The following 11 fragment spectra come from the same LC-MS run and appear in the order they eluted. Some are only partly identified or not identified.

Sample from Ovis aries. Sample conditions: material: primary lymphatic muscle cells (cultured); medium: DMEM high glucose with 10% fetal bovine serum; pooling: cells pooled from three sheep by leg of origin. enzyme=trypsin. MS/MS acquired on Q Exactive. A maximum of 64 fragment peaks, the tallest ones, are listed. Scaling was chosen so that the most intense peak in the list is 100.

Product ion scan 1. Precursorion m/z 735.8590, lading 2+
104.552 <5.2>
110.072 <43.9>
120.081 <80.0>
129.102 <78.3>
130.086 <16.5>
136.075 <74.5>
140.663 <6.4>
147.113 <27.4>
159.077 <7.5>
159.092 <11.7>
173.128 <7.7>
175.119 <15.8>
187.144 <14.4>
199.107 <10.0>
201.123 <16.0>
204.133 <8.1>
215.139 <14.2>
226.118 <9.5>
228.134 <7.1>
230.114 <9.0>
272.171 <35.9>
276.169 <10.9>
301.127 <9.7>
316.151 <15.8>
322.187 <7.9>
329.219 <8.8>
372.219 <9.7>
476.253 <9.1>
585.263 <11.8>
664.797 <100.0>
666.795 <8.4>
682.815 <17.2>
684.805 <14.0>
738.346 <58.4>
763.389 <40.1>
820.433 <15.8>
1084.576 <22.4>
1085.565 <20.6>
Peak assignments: nothing assigned
Peptide candidates: no confident match

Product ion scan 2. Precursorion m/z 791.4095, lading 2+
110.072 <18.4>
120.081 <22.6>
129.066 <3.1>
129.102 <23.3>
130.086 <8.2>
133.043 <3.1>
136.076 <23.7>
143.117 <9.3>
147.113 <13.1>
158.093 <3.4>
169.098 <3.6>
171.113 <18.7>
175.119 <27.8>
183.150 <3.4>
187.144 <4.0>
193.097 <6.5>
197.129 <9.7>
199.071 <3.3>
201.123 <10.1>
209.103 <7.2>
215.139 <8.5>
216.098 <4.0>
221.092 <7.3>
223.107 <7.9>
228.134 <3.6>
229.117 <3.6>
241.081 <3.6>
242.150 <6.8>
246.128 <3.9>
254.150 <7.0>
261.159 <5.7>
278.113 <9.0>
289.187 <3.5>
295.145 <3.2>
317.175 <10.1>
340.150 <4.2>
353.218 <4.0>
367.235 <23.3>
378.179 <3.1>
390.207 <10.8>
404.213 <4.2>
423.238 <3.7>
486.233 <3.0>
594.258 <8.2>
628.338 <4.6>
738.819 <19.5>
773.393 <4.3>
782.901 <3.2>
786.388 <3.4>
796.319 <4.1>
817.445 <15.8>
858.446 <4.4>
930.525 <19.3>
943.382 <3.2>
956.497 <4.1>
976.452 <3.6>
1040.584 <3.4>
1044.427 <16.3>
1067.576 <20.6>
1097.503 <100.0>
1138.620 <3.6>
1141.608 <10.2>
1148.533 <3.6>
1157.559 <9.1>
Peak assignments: y1 +R at 175.119; y7 at 817.445; y8 +L at 930.525; y9 +H at 1067.576; y10 +A at 1138.620; y1-NH3 at 158.093; b2-NH3 at 241.081; immonium H at 110.072
Peptide candidates:
  EQWAHLEELSAIR	tentative

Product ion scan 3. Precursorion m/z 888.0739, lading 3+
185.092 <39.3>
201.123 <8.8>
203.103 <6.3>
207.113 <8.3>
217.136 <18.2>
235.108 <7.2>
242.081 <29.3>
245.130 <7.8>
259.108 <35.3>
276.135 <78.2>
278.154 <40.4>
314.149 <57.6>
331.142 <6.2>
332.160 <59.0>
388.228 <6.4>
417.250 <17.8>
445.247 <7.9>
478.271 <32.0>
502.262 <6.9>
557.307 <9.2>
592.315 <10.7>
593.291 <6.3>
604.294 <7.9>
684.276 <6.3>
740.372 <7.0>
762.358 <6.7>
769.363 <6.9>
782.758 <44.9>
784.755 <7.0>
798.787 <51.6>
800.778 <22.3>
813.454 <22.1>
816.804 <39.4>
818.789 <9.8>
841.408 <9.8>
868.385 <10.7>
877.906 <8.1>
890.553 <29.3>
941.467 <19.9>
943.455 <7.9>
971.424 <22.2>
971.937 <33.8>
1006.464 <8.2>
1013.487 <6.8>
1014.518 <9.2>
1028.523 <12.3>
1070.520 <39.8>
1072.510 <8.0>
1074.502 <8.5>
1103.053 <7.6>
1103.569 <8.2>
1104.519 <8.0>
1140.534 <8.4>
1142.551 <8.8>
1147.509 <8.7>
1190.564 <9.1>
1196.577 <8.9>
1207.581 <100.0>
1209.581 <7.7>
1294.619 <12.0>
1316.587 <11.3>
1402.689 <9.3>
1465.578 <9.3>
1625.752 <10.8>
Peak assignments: nothing assigned
Peptide candidates: no reliable match

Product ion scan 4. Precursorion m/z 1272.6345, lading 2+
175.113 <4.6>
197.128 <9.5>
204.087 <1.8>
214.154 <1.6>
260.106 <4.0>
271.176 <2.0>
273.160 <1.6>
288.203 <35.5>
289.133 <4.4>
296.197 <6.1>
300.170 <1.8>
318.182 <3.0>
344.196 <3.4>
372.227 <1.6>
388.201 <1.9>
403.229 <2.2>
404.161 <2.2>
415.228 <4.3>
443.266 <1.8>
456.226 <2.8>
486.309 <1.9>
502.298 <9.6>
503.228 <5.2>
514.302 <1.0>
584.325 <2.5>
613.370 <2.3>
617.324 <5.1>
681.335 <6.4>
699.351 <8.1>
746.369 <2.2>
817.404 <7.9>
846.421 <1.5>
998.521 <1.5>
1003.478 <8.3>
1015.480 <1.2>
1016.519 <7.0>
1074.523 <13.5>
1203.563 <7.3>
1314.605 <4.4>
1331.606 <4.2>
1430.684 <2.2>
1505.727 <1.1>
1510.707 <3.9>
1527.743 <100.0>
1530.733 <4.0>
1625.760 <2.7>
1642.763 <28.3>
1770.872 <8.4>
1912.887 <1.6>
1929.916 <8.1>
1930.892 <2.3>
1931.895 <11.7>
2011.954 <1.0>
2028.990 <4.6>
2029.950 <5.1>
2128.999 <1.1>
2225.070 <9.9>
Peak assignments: nothing assigned
Peptide candidates: unassigned

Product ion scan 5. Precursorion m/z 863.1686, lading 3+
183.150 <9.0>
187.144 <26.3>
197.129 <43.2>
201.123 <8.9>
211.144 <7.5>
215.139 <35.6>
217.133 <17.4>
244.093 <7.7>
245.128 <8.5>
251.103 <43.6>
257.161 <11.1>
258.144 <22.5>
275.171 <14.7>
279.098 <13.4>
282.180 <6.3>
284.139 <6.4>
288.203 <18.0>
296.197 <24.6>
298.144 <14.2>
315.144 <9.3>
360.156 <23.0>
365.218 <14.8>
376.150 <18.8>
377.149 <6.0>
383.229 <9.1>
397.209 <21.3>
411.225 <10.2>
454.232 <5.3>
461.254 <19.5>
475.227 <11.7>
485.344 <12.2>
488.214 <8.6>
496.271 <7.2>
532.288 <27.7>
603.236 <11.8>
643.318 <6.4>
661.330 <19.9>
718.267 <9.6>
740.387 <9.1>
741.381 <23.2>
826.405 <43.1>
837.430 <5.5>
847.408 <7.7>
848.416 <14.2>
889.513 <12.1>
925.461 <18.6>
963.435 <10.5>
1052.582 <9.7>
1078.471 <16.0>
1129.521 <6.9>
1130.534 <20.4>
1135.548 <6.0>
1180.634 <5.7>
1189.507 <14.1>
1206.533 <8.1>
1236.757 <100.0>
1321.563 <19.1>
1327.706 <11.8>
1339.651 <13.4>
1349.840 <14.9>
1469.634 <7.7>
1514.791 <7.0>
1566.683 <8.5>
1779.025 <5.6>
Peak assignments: y4 at 485.344; y11 at 1236.757; y12 +I at 1349.840; y16 at 1779.025; b2 +TL at 215.139; b2-H2O at 197.129; b3-H2O at 296.197; a2 at 187.144; internal-IPA at 282.180; internal-VPAE at 397.209; internal-PALE at 411.225
Peptide candidates:
  TLVPAEVVSENVIPALELVEPIKK	tentative

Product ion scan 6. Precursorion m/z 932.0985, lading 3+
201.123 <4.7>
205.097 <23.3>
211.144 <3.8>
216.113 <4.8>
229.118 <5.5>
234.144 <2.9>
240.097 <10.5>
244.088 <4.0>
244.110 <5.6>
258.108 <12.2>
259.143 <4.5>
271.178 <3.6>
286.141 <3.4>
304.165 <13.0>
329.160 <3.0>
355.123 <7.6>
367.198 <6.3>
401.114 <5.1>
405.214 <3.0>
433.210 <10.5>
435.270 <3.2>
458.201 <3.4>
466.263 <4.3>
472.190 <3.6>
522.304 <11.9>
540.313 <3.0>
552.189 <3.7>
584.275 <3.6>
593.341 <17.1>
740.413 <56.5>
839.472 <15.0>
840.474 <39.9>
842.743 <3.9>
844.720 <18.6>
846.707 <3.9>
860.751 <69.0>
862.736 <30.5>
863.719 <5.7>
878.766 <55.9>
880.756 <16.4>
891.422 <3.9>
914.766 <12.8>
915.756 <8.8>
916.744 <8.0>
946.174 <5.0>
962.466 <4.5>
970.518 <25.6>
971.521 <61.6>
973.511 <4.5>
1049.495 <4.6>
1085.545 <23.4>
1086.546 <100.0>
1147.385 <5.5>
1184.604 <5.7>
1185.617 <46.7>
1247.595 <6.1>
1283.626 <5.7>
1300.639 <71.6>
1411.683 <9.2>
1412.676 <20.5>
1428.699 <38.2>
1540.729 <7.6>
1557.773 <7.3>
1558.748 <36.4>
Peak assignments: nothing assigned
Peptide candidates: unknown

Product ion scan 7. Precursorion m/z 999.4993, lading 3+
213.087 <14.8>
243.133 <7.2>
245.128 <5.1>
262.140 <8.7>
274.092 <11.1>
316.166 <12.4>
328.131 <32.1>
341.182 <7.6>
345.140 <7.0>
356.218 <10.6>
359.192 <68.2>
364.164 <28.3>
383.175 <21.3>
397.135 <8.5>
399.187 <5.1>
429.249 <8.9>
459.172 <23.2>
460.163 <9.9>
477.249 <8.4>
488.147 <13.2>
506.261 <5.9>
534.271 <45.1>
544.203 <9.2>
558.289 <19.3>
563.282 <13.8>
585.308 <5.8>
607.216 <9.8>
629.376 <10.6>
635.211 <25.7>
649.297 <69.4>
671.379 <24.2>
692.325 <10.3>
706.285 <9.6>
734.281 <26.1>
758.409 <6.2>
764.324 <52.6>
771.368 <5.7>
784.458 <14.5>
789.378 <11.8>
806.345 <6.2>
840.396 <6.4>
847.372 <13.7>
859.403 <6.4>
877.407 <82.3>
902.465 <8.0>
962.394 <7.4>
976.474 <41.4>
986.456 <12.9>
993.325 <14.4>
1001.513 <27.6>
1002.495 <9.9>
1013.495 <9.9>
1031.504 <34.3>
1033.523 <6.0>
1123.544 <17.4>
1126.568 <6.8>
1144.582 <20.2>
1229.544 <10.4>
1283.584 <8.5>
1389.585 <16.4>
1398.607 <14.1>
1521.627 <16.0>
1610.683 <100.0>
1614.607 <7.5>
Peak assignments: nothing assigned
Peptide candidates: not identified

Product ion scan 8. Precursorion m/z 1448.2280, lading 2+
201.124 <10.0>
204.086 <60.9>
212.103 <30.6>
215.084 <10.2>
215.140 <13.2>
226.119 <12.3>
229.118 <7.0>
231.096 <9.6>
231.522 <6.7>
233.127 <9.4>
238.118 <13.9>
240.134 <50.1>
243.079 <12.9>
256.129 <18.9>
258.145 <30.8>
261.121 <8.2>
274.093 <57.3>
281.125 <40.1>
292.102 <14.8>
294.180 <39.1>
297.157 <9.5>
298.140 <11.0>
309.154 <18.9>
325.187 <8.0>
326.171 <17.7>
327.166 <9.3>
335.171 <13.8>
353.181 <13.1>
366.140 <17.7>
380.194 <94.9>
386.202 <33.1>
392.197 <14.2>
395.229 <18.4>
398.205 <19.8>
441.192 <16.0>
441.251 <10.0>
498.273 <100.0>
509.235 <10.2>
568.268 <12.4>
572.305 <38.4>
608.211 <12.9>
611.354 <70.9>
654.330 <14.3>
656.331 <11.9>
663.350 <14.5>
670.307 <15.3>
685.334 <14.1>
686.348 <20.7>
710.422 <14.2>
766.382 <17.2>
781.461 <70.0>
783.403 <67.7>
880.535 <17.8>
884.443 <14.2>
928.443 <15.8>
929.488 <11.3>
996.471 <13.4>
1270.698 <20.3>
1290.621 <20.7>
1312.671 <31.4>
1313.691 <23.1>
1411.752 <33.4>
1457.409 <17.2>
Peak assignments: y2 +FK at 294.180; y3 +F at 441.251; y4 +G at 498.273; y5 +I at 611.354; y6 +V at 710.422; y7 +A at 781.461; y8 +V at 880.535; y12 at 1312.671; y13 +V at 1411.752; b3 +TGP at 256.129; b4 +A at 327.166; b5 +A at 398.205; b3-H2O at 238.118; b4-H2O at 309.154; b5-H2O at 380.194; b7-H2O at 568.268; internal-GPA at 226.119; internal-PAA at 240.134; internal-GPAA at 297.157
Peptide candidates:
  TGPAASTLSDGAAAEALVESSEVAVIGFFK	good

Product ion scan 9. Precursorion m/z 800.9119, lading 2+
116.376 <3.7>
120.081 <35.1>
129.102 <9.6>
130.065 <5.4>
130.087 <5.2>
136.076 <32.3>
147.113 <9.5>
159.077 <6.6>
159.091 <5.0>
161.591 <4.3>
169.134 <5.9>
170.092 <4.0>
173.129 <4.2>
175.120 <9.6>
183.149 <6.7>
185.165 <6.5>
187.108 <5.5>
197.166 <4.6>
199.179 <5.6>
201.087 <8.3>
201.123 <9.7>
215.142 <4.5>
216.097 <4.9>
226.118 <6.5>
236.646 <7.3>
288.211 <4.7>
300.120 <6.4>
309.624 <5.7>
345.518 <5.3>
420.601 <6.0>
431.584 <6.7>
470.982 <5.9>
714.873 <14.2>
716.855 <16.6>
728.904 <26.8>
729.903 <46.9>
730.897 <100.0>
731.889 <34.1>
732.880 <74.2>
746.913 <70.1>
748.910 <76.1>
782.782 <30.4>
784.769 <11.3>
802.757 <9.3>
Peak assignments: nothing assigned
Peptide candidates: no confident match

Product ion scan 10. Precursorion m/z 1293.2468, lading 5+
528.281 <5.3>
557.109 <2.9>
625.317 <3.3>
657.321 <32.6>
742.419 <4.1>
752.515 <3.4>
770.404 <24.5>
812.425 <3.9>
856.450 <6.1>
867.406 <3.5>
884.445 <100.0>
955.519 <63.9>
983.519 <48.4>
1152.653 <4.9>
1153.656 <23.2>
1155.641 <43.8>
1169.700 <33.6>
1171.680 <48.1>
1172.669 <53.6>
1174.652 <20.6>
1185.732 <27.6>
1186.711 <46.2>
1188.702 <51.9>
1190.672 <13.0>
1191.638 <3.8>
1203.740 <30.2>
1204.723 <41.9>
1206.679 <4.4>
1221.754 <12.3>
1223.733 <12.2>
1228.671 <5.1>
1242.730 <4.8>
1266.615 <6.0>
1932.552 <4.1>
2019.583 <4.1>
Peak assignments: nothing assigned
Peptide candidates: no confident match

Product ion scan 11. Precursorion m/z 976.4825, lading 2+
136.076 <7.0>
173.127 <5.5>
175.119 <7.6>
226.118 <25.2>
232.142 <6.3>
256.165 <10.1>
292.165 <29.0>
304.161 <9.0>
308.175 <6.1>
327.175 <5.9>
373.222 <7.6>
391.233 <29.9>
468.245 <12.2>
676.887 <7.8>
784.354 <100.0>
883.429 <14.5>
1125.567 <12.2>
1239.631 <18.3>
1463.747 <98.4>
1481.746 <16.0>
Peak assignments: y1 +R at 175.119; y2 +G at 232.142; b11 at 1239.631; b13 +HS at 1463.747
Peptide candidates:
  MEEVDSPIPLKHSWAGR	speculative